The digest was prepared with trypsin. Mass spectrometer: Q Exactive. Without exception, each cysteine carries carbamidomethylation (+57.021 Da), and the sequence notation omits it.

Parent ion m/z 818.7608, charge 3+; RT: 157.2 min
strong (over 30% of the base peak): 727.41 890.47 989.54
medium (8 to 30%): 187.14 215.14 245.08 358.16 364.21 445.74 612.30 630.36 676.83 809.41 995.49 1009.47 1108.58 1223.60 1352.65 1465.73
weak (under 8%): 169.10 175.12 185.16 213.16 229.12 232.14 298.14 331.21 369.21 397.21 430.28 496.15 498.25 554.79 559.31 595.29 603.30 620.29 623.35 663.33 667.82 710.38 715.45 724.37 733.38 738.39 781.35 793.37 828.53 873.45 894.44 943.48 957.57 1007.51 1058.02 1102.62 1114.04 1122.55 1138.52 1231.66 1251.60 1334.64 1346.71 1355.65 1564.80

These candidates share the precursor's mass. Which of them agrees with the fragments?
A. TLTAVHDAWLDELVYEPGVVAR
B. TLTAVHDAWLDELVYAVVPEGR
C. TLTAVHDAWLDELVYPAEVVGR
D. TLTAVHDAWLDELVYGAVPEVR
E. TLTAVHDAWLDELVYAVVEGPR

Option C.

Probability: 0.99
Assignments:
| m/z | ion |
|---|---|
| 169.10 | PA internal |
| 175.12 | y(1) |
| 185.16 | LV-CO internal |
| 187.14 | a(2) |
| 213.16 | LV internal |
| 215.14 | b(2) |
| 229.12 | LD internal |
| 232.14 | y(2) |
| 245.08 | DE internal |
| 298.14 | PAE internal |
| 331.21 | y(3) |
| 358.16 | LDE internal |
| 364.21 | y(7)++ |
| 369.21 | b(4)-H2O |
| 397.21 | PAEV internal |
| 430.28 | y(4) |
| 445.74 | y(8)++ |
| 498.25 | b(9)++ |
| 554.79 | b(10)++ |
| 559.31 | y(5) |
| 603.30 | b(11)-H2O++ |
| 612.30 | b(11)++ |
| 623.35 | b(6) |
| 630.36 | y(6) |
| 667.82 | b(12)-H2O++ |
| 676.83 | b(12)++ |
| 710.38 | y(7)-NH3 |
| 724.37 | b(13)-H2O++ |
| 727.41 | y(7) |
| 809.41 | b(8) |
| 873.45 | y(8)-NH3 |
| 890.47 | y(8) |
| 989.54 | y(9) |
| 995.49 | b(9) |
| 1102.62 | y(10) |
| 1108.58 | b(10) |
| 1223.60 | b(11) |
| 1231.66 | y(11) |
| 1334.64 | b(12)-H2O |
| 1346.71 | y(12) |
| 1352.65 | b(12) |
| 1465.73 | b(13) |
| 1564.80 | b(14) |